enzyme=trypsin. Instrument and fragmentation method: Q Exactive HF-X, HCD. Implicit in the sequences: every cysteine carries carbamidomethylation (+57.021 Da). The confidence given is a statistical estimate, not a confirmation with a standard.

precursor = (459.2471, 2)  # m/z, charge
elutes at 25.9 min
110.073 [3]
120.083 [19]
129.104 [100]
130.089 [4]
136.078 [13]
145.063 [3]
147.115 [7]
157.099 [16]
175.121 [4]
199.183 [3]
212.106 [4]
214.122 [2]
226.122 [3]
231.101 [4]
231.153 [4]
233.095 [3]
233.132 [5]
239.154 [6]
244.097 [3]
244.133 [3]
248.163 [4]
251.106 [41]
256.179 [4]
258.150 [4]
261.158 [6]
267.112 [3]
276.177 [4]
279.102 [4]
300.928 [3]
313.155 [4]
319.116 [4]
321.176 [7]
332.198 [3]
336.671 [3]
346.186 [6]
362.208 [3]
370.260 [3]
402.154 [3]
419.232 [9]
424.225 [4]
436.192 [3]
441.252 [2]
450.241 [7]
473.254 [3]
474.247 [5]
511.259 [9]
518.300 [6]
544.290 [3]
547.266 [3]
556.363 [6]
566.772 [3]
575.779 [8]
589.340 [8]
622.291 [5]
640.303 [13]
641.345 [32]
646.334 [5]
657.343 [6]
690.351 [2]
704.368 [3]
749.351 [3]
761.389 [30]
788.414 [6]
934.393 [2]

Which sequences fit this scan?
{"GVGDAVSNAK": 0.95}

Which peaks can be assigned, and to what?
129.104,a2
761.389,y8
157.099,b2
419.232,y4
589.340,y6
147.115,y1
450.241,prec-H2O²⁺
518.300,y5
258.150,internal AVS
130.089,y1-NH3
704.368,y7
244.097,internal GDA
332.198,y3
214.122,b3

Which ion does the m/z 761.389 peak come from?
That peak, m/z 761.389, is y8: the last 8 residues (GDAVSNAK), charge 1+.

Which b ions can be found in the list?
b2 and b3.

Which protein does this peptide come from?
Large ribosomal subunit protein uL5 (rplE, A0A2R7ZU81, Carnobacterium divergens), residues 39 to 48 (other genes whose proteins hold it: 1).